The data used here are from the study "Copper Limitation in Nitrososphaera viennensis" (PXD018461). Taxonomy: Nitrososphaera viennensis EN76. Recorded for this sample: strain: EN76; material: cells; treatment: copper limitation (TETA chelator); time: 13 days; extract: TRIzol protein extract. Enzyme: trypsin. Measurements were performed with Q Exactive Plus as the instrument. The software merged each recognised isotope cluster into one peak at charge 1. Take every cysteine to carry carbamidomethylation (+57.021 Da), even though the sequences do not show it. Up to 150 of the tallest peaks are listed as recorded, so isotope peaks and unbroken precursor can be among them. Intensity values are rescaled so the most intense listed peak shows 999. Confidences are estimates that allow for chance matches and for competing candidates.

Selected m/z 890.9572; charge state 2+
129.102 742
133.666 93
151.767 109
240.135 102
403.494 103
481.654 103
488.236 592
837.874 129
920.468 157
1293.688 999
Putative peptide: TEKEPLYTTQSAGISR
Estimated probability: 60%
Could also be: anything else - 40%
Neutral mass: 1779.900 Da
Peak labels:
1293.688 y12
488.236 b4
920.468 y9